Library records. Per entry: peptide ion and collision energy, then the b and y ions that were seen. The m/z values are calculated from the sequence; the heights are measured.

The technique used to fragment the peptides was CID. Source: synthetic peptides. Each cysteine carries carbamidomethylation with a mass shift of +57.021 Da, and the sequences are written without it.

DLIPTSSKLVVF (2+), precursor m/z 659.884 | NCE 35
229.118 ... 16% = b2+
265.155 ... 10% = y2+
342.202 ... 24% = b3+
364.223 ... 1% = y3+
390.237 ... 1% = y7++
439.255 ... 1% = b4+
477.307 ... 1% = y4+
478.277 ... 1% = b9++
489.287 ... 54% = y9++
527.811 ... 15% = b10++
540.303 ... 2% = b5+
545.829 ... 8% = y10++
577.345 ... 66% = b11++
602.371 ... 1% = y11++
605.402 ... 1% = y5+
627.335 ... 2% = b6+
692.434 ... 2% = y6+
714.367 ... 1% = b7+
779.466 ... 2% = y7+
842.462 ... 1% = b8+
880.514 ... 1% = y8+
955.546 ... 3% = b9+
977.567 ... 100% = y9+
1054.614 ... 32% = b10+
1090.651 ... 1% = y10+
1153.683 ... 10% = b11+
1203.735 ... 1% = y11+

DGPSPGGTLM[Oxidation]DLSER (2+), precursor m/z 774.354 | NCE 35
270.108 ... 1% = b3+
304.162 ... 1% = y2+
357.140 ... 5% = b4+
391.194 ... 8% = y3+
440.216 ... 1% = y7++
454.193 ... 1% = b5+
490.740 ... 1% = y8++
504.278 ... 7% = y4+
511.215 ... 2% = b6+
519.250 ... 1% = y9++
547.761 ... 1% = y10++
568.236 ... 1% = b7+
596.287 ... 100% = y11++
619.305 ... 7% = y5+
639.803 ... 1% = y12++
669.284 ... 2% = b8+
688.330 ... 35% = y13++
716.840 ... 11% = y14++
766.340 ... 7% = y6+
782.368 ... 1% = b9+
879.424 ... 7% = y7+
929.403 ... 2% = b10+
980.472 ... 5% = y8+
1037.493 ... 7% = y9+
1044.430 ... 3% = b11+
1094.515 ... 8% = y10+
1157.514 ... 5% = b12+
1191.567 ... 54% = y11+
1244.546 ... 1% = b13+
1278.599 ... 3% = y12+
1373.589 ... 1% = b14+
1375.652 ... 1% = y13+

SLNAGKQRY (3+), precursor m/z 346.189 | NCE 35
182.081 ... 1% = y1+
201.123 ... 10% = b2+
233.624 ... 1% = y3++
286.164 ... 1% = b6++
297.672 ... 1% = y4++
315.166 ... 1% = b3+
326.182 ... 2% = y5++
338.182 ... 1% = y2+
350.193 ... 1% = b7++
361.701 ... 5% = y6++
386.203 ... 1% = b4+
418.722 ... 100% = y7++
428.243 ... 1% = b8++
443.225 ... 1% = b5+
466.241 ... 1% = y3+
475.264 ... 5% = y8++
571.320 ... 1% = b6+
594.336 ... 1% = y4+
651.357 ... 1% = y5+
722.394 ... 1% = y6+

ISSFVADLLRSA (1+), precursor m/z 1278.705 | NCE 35
435.224 ... 1% = b4+
446.272 ... 3% = y4+
534.292 ... 1% = b5+
559.356 ... 100% = y5+
605.329 ... 2% = b6+
674.383 ... 9% = y6+
720.356 ... 6% = b7+
745.420 ... 2% = y7+
833.440 ... 6% = b8+
844.489 ... 4% = y8+
946.524 ... 4% = b9+
991.557 ... 7% = y9+
1078.589 ... 10% = y10+
1102.625 ... 46% = b10+
1165.621 ... 4% = y11+
1189.658 ... 28% = b11+

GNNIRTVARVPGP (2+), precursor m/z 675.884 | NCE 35
270.145 ... 29% = y3+
286.115 ... 6% = b3+
348.214 ... 1% = y7++
369.213 ... 19% = y4+
378.212 ... 4% = b7++
399.199 ... 4% = b4+
476.788 ... 4% = y9++
491.781 ... 100% = b9++
525.314 ... 15% = y5+
533.330 ... 12% = y10++
541.315 ... 31% = b10++
555.300 ... 14% = b5+
590.352 ... 11% = y11++
596.352 ... 18% = y6+
618.352 ... 94% = b12++
647.373 ... 34% = y12++
656.347 ... 4% = b6+
695.420 ... 13% = y7+
755.416 ... 6% = b7+
796.468 ... 37% = y8+
826.453 ... 9% = b8+
952.569 ... 5% = y9+
982.554 ... 6% = b9+
1065.653 ... 30% = y10+
1081.623 ... 1% = b10+
1178.675 ... 1% = b11+
1179.696 ... 1% = y11+
1235.697 ... 3% = b12+

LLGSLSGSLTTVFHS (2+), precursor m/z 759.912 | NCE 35
227.175 ... 2% = b2+
243.109 ... 3% = y2+
284.197 ... 2% = b3+
371.229 ... 7% = b4+
390.177 ... 10% = y3+
402.716 ... 1% = y7++
446.232 ... 1% = y8++
484.313 ... 11% = b5+
489.246 ... 12% = y4+
518.259 ... 1% = y10++
571.345 ... 6% = b6+
574.801 ... 2% = y11++
590.293 ... 21% = y5+
618.317 ... 1% = y12++
646.828 ... 14% = y13++
691.341 ... 33% = y6+
703.370 ... 10% = y14++
707.390 ... 22% = b14++
715.398 ... 4% = b8+
804.425 ... 19% = y7+
828.483 ... 6% = b9+
891.457 ... 20% = y8+
929.530 ... 5% = b10+
948.479 ... 70% = y9+
1030.578 ... 4% = b11+
1035.510 ... 100% = y10+
1129.646 ... 4% = b12+
1148.595 ... 21% = y11+
1235.627 ... 6% = y12+
1276.715 ... 3% = b13+
1292.648 ... 34% = y13+
1405.732 ... 1% = y14+

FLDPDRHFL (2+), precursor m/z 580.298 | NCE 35
261.160 ... 13% = b2+
279.170 ... 9% = y2+
344.182 ... 1% = y5++
376.187 ... 19% = b3+
392.709 ... 30% = y6++
416.229 ... 100% = y3+
441.217 ... 10% = b7++
450.222 ... 37% = y7++
473.239 ... 2% = b4+
506.764 ... 53% = y8++
572.330 ... 90% = y4+
588.266 ... 1% = b5+
687.357 ... 4% = y5+
744.367 ... 4% = b6+
784.410 ... 57% = y6+
881.426 ... 16% = b7+
899.437 ... 33% = y7+
1012.521 ... 1% = y8+
1028.495 ... 2% = b8+